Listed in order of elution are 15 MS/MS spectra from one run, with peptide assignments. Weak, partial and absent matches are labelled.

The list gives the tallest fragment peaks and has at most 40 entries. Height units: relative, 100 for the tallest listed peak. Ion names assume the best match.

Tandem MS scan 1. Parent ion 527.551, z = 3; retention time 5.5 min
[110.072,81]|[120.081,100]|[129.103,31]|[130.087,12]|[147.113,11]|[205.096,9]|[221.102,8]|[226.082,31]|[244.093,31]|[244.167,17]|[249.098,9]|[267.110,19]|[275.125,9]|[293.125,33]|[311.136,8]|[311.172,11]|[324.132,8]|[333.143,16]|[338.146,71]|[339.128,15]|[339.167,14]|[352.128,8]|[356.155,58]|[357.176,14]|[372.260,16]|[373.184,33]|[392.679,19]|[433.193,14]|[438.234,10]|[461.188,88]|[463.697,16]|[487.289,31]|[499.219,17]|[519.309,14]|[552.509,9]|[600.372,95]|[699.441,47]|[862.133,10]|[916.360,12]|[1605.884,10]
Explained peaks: none
Leading candidate: not identified

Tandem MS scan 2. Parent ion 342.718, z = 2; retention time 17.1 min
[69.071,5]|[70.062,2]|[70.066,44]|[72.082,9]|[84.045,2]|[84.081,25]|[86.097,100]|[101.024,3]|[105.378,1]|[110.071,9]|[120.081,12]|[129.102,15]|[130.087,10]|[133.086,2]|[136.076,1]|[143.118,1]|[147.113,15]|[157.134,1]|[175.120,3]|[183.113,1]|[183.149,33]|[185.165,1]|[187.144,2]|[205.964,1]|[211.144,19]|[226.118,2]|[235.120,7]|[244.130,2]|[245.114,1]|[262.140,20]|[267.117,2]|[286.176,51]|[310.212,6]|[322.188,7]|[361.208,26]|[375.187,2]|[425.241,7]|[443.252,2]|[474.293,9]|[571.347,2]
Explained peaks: none
Leading candidate: unknown

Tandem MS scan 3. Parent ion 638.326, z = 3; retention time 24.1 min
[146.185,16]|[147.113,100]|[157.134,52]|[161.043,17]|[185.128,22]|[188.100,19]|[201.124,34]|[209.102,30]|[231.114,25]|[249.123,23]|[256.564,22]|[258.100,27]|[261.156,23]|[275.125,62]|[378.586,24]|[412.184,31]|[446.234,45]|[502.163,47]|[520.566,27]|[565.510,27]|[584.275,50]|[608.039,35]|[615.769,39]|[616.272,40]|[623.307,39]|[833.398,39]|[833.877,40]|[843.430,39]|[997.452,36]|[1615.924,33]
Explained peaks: none
Leading candidate: none found

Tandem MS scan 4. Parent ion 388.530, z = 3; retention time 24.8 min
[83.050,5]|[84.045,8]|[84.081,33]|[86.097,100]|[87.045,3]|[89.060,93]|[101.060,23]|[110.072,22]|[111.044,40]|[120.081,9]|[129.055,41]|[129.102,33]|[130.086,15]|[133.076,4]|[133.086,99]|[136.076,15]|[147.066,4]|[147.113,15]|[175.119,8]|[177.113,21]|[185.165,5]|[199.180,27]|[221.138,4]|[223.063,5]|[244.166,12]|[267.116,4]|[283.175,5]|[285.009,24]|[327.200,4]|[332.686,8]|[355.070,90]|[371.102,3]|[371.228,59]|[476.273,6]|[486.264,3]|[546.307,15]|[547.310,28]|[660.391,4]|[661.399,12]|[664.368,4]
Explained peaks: none
Leading candidate: unknown

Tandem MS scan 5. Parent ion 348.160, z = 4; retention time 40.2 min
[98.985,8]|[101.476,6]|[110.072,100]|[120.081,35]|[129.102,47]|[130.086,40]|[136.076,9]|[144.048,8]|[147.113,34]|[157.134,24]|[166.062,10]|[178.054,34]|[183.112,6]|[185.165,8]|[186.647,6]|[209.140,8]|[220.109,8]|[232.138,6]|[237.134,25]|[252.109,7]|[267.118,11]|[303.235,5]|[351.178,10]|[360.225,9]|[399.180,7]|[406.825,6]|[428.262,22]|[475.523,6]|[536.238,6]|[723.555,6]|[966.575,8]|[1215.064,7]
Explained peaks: none
Leading candidate: no peptide assigned

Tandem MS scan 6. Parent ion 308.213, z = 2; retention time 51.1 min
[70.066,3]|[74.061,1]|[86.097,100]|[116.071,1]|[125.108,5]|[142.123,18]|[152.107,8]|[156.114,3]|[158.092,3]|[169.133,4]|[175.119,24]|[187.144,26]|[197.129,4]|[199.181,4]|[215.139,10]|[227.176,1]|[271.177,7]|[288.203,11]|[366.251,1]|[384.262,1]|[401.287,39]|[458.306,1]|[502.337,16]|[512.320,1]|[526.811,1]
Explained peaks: none
Leading candidate: none found

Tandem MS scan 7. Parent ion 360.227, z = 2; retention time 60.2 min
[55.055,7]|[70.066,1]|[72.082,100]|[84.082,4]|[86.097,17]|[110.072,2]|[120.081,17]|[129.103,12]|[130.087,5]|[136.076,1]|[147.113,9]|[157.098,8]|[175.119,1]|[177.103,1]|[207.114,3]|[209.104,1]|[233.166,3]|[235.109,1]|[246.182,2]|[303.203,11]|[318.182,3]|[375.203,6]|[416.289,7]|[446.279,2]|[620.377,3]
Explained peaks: 147.113: y1 +K, 246.182: y2 +V, 303.203: y3 +G, 416.289: y4 +I, 620.377: y6 +GF, 157.098: b2 +VG, 130.087: y1-17, 129.103: a2, 318.182: internal GFI, 375.203: internal GFIG, 72.082: V immonium, 84.082: K-17 immonium, 86.097: L/I immonium, 120.081: F immonium
Leading candidate: VGFIGVK (confidence 0.95)
Mods: none | Elemental formula: C35H58N8O8 | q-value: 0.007

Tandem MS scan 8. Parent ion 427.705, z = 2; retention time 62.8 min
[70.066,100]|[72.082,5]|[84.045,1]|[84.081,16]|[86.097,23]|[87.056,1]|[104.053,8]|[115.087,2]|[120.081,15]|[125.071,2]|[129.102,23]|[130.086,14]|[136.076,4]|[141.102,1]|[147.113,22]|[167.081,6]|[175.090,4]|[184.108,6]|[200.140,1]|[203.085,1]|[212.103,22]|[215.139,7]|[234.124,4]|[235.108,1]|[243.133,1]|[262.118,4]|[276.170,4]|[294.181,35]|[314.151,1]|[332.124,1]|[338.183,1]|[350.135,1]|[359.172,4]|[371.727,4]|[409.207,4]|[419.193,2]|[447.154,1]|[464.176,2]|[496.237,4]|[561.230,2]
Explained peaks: 147.113: y1 +K, 294.181: y2 +F, 409.207: y3 +D, 496.237: y4 +S, 212.103: b2 +PN, 359.172: b3 +F, 561.230: b5 +SD, 129.102: y1-18, 130.086: y1-17, 276.170: y2-18, 184.108: a2, 419.193: precursor-17^2, 234.124: internal NF-28, 235.108: internal FS, 262.118: internal NF, 332.124: internal FSD-18, 350.135: internal FSD, 464.176: internal NFSD, 70.066: P immonium, 84.081: K-17 immonium, 87.056: N immonium, 120.081: F immonium
Leading candidate: PNFSDFK (confidence 0.80)

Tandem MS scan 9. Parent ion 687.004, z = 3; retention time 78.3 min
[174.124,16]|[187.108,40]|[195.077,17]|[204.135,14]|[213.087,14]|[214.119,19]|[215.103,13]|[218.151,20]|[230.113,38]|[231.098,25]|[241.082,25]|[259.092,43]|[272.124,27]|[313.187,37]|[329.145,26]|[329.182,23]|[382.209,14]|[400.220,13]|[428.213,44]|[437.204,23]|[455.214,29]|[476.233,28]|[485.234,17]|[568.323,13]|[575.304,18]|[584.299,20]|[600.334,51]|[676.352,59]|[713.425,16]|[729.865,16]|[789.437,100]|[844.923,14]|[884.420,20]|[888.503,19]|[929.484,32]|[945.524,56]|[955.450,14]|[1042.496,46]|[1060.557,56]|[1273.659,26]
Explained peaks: none
Leading candidate: unassigned

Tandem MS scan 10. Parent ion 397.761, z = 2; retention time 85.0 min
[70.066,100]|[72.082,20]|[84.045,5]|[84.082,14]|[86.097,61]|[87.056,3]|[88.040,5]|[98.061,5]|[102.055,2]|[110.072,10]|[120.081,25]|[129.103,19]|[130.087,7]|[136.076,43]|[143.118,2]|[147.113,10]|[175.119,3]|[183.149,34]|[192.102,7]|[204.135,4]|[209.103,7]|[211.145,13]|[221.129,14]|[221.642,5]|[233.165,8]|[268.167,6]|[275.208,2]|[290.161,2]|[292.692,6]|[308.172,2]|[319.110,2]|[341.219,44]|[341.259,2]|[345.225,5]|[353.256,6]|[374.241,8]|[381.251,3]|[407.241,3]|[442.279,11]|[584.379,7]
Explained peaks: 147.113: y1 +K, 204.135: y2 +G, 374.241: y4 +GI, 584.379: y6 +PL, 292.692: y6^2, 341.219: y7^2 +P, 211.145: b2 +LP, 129.103: y1-18, 130.087: y1-17, 183.149: a2, 268.167: internal PLG, 381.251: internal PLGI, 70.066: P immonium, 84.082: K-17 immonium, 86.097: L/I immonium
Leading candidate: LPPLGIGK (confidence 0.75)

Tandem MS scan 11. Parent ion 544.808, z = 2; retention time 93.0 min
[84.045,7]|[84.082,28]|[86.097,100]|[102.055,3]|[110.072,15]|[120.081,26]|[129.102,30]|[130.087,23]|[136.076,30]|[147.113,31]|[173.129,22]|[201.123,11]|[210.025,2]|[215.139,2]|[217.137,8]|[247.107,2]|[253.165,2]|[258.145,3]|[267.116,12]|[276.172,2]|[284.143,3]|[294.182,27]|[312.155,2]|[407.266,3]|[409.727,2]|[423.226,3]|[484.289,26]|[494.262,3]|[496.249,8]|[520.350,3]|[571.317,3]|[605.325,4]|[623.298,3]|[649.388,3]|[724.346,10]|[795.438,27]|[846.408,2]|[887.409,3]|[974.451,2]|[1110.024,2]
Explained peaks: 147.113: y1 +K, 294.182: y2 +F, 407.266: y3 +L, 520.350: y4 +L, 795.438: b7, 129.102: y1-18, 130.087: y1-17, 276.172: y2-18, 84.082: K-17 immonium, 86.097: L/I immonium, 110.072: H immonium, 120.081: F immonium
Leading candidate: KDTSHLLFK (confidence 0.75)

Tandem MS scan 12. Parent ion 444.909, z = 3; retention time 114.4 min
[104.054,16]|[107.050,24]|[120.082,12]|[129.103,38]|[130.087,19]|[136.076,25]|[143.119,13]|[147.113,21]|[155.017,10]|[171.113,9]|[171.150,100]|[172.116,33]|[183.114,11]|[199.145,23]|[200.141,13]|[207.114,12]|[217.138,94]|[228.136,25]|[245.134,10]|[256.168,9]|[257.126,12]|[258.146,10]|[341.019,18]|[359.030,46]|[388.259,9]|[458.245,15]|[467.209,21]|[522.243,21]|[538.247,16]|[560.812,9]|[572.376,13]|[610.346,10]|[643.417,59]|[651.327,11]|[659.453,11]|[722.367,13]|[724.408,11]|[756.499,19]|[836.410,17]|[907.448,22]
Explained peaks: 147.113: y1 +K, 388.259: y3 +LQ, 257.126: b3 +ANA, 129.103: y1-18, 130.087: y1-17, 258.146: y2-17, 136.076: Y immonium
Leading candidate: ANAPIVYESLQK (confidence 0.35) / KASPIENFVAEK (confidence 0.20)
Another sequence also explains some of the peaks.

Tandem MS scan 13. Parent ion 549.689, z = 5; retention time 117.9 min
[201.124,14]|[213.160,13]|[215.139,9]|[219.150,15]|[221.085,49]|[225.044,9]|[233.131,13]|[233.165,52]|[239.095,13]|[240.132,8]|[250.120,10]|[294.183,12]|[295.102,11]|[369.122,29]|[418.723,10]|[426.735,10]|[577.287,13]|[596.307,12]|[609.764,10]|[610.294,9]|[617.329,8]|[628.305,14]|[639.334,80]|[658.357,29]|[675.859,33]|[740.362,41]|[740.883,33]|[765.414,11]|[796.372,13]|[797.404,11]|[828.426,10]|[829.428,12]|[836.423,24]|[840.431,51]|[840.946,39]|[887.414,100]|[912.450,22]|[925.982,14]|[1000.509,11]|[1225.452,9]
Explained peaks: none
Leading candidate: not identified

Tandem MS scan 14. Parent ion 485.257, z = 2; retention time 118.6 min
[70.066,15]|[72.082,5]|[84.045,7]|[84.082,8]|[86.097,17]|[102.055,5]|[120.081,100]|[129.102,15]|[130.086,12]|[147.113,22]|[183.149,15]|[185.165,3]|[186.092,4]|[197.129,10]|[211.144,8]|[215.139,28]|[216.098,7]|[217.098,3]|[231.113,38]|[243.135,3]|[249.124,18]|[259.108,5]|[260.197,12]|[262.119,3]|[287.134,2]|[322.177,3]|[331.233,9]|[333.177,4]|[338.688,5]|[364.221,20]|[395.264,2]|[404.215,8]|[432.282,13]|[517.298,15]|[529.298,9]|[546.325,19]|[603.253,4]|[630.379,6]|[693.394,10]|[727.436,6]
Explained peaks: 147.113: y1 +K, 260.197: y2 +L, 331.233: y3 +A, 432.282: y4 +T, 546.325: y5 +N, 693.394: y6 +F, 129.102: y1-18, 130.086: y1-17, 529.298: y5-17, 338.688: y6-17^2, 259.108: b2-18, 102.055: a1, 249.124: a2, 216.098: internal NT, 262.119: internal FN, 287.134: internal NTA, 84.045: E-18 immonium, 84.082: K-17 immonium, 86.097: L/I immonium, 120.081: F immonium
Leading candidate: EFFNTALK (confidence 0.95)
Mods: none | Elemental formula: C46H68N10O13 | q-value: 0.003 | Organism: Helicobacter pylori
Probable second peptide in the scan: ELPLLAADK (2+, m/z 485.28): 243.135: b2, 333.177: y3, 404.215: y4, 517.298: y5, 630.379: y6, 727.436: y7

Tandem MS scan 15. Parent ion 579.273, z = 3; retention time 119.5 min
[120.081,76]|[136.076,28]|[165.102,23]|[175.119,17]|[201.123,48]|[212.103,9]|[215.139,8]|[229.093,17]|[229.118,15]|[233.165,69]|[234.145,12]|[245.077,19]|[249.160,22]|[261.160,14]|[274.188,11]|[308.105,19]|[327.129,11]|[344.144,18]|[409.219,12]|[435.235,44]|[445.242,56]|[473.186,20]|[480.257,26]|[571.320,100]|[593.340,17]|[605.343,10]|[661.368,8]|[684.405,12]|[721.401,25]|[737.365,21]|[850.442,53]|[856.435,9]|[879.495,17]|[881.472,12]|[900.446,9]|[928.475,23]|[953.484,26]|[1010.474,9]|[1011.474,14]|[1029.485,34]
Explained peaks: none
Leading candidate: unassigned

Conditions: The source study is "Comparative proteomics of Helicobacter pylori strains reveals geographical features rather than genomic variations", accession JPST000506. Sample details: organism: Helicobacter pylori. Peptides were produced with trypsin as the protease.